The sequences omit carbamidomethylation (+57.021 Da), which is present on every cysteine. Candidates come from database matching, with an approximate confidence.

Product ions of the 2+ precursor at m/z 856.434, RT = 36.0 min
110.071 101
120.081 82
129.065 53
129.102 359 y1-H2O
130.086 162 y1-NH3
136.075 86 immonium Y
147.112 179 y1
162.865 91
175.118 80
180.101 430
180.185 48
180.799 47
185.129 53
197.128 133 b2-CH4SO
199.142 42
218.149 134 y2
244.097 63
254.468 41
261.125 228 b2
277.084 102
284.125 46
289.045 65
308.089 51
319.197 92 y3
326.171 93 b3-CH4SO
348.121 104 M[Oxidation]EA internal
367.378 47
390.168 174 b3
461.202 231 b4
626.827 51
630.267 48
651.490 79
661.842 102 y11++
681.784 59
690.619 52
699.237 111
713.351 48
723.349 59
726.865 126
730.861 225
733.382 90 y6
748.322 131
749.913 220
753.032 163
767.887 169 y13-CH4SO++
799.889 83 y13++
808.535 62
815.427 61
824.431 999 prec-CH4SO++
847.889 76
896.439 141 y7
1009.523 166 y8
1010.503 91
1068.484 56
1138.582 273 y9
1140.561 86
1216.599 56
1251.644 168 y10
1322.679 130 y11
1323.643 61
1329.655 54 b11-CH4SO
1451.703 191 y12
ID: IM[Oxidation]EAIELYREETAK (prob. 99%)
Formula: C74H122N18O26S; Monoisotopic mass: 1710.8498 Da; Matched intensity: 57%; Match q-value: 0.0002; Protein: WD repeat-containing protein 3 (WDR3, Q9UNX4); Position in protein: 760-773; Species: Homo sapiens; Neutral mass: 1710.853 Da; Residues whose order the peaks leave open: R9-E11

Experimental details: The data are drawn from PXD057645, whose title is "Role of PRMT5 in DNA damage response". Sample from Homo sapiens. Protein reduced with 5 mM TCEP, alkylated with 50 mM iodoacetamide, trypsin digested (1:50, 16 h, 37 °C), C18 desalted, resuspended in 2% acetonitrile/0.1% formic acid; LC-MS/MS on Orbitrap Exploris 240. Conditions of this sample: treatment: untreated. Protease: trypsin. Peptides were fragmented with HCD and the spectra were recorded on Orbitrap Exploris 240.